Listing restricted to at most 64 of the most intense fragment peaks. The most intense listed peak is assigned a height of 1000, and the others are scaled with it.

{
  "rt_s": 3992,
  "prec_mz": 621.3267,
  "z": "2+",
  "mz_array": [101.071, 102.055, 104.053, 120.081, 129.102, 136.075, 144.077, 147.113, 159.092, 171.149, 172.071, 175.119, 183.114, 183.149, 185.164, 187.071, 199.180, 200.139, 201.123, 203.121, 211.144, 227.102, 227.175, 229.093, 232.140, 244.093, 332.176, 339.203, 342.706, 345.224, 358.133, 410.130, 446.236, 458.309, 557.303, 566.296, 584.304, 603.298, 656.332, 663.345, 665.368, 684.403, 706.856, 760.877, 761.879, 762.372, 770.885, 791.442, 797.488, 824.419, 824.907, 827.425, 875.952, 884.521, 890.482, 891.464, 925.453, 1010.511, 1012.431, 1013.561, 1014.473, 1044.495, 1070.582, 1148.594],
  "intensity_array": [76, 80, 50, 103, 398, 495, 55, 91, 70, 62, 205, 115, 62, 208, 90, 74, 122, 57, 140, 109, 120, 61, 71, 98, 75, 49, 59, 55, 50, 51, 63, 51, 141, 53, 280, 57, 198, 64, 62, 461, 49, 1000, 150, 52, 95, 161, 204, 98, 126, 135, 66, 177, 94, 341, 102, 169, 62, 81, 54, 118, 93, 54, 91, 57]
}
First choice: NGGESLPEIIGR
Certainty: 0.99
Other candidates: none
Theoretical neutral mass: 1240.6412 Da; Error: -1.9 ppm; Backbone bonds with an ion: 9 of 11
Identified fragments:
  684.40 y6
  884.52 y8
  172.07 b2
  797.49 y7
  1013.56 y9
  175.12 y1
  229.09 b3
  1070.58 y10
  1010.51 b10
  102.06 imm. E
  232.14 y2
  358.13 b4
  144.08 a2
  458.31 y4
  345.22 y3
  342.71 y6²⁺
  244.09 GGE internal
Likely interfering peptide: LPIQTYEEVKPYVER (3+), giving b2 211.14, y4 566.30, y5 663.35, y6 791.44, y9 1148.59

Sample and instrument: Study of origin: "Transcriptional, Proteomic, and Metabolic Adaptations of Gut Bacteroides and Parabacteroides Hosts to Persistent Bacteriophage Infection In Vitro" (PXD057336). Protease: trypsin. The instrument in this experiment was Orbitrap Exploris 480; ions were fragmented by HCD.